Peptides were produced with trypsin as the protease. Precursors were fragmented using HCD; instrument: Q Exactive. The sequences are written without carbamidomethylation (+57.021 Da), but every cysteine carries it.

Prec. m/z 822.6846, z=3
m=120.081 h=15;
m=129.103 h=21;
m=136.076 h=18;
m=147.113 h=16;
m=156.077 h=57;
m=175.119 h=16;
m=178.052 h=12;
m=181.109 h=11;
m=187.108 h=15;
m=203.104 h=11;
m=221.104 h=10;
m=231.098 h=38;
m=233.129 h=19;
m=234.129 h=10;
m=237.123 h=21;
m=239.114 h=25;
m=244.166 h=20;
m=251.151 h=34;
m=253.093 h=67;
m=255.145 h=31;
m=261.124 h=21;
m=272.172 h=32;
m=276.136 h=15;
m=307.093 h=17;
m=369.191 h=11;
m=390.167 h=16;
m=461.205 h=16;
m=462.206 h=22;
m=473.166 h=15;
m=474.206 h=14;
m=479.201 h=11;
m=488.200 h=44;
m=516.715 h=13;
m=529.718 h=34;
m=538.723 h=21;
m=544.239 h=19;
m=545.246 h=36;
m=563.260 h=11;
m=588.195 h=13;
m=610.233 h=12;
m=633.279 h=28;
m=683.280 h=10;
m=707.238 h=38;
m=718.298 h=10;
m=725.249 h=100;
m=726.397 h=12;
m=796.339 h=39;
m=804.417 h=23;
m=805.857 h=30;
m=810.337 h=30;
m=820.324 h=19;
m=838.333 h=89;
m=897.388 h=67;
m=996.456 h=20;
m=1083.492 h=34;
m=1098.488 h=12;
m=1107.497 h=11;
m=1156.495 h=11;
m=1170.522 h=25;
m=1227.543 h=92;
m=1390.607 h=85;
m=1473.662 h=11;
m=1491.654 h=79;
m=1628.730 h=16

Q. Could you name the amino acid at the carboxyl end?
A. It is arginine (R).

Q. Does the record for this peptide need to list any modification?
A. Reportable modification: yes; deamidation on N2.

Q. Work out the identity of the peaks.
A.
ion	m/z
y1	175.12
y2	272.17
y5	633.28
y6	796.34
y7	897.39
y8	996.46
y9	1083.49
y10	1170.52
y11	1227.54
y12	1390.61
y13	1491.65
b2	253.09
b7	725.25
b8	838.33
b9^2+	488.20
b10^2+	538.72
y2-NH3	255.15
y3-NH3	369.19
y14-H2O^2+	805.86
b7-H2O	707.24
b8-H2O	820.32
b10-H2O^2+	529.72
b13-H2O^2+	683.28
a8	810.34
internal SV	187.11
internal HT-H2O	221.10
internal HT	239.11
internal IH	251.15
Imm-Y	136.08

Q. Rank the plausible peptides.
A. HN[Deamidated]GGNEDIHTYGSSVTYSCNPR
Estimated confidence: 0.95

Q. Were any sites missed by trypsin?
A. The peptide contains none.